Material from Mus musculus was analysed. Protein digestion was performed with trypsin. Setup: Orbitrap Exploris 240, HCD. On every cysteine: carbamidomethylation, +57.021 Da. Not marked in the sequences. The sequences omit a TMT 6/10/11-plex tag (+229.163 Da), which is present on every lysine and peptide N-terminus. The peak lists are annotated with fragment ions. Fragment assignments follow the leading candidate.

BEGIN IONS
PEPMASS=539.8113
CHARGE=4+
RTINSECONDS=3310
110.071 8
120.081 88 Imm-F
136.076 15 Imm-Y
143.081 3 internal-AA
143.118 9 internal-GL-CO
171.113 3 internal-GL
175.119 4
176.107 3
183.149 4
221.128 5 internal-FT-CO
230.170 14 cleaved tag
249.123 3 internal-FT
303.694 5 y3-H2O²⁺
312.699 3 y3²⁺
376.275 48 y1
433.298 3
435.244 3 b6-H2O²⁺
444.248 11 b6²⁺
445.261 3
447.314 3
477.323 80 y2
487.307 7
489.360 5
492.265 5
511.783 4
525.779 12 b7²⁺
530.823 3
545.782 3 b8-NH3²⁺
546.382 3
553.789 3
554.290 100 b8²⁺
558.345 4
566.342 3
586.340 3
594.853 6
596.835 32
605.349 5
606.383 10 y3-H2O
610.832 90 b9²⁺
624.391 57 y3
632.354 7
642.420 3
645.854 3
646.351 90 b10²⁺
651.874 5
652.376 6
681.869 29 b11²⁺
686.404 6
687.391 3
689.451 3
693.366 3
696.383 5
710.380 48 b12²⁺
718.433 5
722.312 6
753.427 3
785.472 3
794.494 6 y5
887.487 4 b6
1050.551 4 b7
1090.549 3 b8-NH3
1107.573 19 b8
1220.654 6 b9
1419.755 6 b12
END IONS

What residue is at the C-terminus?
Residue: lysine (K).

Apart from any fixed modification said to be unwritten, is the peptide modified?
None to report.

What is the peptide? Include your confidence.
- RANNTTYGLAAGLFTK, probability 99%

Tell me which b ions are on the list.
b6, b7, b8, b9, b10, b11 and b12.